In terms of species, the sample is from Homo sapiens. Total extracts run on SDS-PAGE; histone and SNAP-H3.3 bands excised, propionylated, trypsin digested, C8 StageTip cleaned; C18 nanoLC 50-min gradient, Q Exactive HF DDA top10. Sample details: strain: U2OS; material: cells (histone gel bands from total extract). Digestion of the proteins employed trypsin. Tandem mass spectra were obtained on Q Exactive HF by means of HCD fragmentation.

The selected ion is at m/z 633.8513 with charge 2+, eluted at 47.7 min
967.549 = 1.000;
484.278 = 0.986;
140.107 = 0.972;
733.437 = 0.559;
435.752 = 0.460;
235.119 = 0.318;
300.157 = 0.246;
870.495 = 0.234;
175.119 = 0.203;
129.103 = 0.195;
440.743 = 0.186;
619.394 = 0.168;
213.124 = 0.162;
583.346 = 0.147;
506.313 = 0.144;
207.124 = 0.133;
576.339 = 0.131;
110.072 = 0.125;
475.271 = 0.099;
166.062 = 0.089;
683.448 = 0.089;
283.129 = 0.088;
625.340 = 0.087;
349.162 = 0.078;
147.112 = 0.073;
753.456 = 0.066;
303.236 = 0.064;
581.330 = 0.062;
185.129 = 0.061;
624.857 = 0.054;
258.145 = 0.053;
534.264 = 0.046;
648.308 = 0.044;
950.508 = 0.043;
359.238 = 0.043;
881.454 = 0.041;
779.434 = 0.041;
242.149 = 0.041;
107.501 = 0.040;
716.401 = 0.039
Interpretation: DK(+56.03)PHNIFK(+56.03)R (confidence 90%)
Elemental formula: C58H91N17O15 | Mass error: -0.0 ppm | Explained intensity: 66% | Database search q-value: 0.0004 | Protein: DnaJ homolog subfamily B member 1 (DNAJB1, P25685) | Protein positions: 241-249 | Precursor neutral mass: 1265.688 Da
Fragment annotation:
m/z 175.119: y(1)
m/z 359.238: y(2)
m/z 506.313: y(3)
m/z 619.394: y(4)
m/z 733.437: y(5)
m/z 870.495: y(6)
m/z 435.752: y(6)^2
m/z 967.549: y(7)
m/z 484.278: y(7)^2
m/z 576.339: y(8)^2
m/z 300.157: b(2)
m/z 534.264: b(4)
m/z 648.308: b(5)
m/z 283.129: b(2)-NH3
m/z 625.340: p-NH3^2
m/z 207.124: internal PH-CO
m/z 235.119: internal PH
m/z 349.162: internal PHN
m/z 110.072: Imm-H